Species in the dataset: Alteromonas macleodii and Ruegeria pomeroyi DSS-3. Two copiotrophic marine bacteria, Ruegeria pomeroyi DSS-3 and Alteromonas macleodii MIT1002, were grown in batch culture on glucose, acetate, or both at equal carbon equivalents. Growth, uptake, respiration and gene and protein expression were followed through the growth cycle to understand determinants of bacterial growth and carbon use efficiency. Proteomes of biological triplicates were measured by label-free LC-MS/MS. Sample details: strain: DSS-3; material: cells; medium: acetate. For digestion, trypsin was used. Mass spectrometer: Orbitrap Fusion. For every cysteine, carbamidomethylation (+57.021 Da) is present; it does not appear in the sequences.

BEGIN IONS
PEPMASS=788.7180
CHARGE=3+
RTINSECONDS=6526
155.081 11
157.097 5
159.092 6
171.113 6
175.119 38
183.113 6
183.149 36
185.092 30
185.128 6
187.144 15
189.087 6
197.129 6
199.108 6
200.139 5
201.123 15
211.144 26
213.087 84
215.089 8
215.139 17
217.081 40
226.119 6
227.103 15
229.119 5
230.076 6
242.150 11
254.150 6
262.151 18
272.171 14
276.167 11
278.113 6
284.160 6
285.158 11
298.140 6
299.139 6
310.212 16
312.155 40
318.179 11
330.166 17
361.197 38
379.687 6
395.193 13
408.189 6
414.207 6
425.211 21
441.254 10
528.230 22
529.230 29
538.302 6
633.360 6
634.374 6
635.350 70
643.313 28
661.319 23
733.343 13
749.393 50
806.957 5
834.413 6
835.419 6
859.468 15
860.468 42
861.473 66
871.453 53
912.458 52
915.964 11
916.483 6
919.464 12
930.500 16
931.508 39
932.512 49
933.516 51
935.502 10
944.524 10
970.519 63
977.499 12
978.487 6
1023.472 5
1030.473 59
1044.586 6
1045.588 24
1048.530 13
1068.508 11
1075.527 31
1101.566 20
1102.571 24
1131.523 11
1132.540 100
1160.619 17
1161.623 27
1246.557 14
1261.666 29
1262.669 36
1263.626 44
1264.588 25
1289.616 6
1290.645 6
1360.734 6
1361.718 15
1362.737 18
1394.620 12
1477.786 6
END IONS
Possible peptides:
1. KTDNTTPIVMMGYYNPIYSR, probability 0.99
Elemental formula: C105H162N26O32S2
Calculated mass: 2363.1290 Da
Mass error: +1.3 ppm
Backbone bonds with an ion: 14 of 19
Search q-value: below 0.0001
Protein match: Tryptophan synthase alpha chain (trpA, Q5LV87)
Protein positions: 90-109
Organism: Ruegeria pomeroyi
Fragment matches: [(175.119, "y1"), (262.151, "y2"), (310.212, "int(PIV)"), (318.179, "y5++"), (379.687, "b7++"), (408.189, "y3-NH3"), (425.211, "y3"), (441.254, "int(PIVM)"), (538.302, "y4"), (635.350, "y5"), (661.319, "b6"), (749.393, "y6"), (871.453, "b8"), (912.458, "y7"), (970.519, "b9"), (1075.527, "y8"), (1101.566, "b10"), (1102.571, "b10 isotope"), (1132.540, "y9"), (1246.557, "y10-NH3"), (1289.616, "b12"), (1394.620, "y11")]